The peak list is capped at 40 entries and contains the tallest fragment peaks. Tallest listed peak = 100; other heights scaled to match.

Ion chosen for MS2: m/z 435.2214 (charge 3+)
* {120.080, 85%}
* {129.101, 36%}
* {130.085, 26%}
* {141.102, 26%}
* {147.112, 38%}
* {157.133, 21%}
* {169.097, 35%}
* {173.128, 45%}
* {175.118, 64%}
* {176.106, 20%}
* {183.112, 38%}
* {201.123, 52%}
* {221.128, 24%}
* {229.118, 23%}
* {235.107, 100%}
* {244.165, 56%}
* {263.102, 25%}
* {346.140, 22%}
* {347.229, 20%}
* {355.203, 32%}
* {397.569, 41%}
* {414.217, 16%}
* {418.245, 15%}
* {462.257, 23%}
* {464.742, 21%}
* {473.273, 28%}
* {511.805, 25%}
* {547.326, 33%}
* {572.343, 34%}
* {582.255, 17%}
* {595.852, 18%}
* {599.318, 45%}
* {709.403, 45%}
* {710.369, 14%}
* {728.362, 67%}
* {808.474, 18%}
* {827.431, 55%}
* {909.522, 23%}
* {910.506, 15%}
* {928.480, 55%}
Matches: {"LDFTVEHDSLK": 0.99}
Modified residues: none
Formula: C58H90N14O20
Matched intensity: 40%
Bonds covered: 8 of 10
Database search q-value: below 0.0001
Residues the ladder does not order: L1-D2, S9-L10
Peak labels:
y1: 147.112
y3: 347.229
y4: 462.257
y5: 599.318
y6: 728.362
y7: 827.431
y7^2+: 414.217
y8: 928.480
y8^2+: 464.742
b2: 229.118
y1-18: 129.101
y1-17: 130.085
a2: 201.123
imm. F: 120.080

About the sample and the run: The sample under study is from Homo sapiens. Sample conditions: material: retinal pigment epithelium, organelle-enriched fraction; clinical group: no AMD (Minnesota Grading System stage 1). The enzyme used for digestion was trypsin. The spectra were recorded on Orbitrap Fusion Lumos.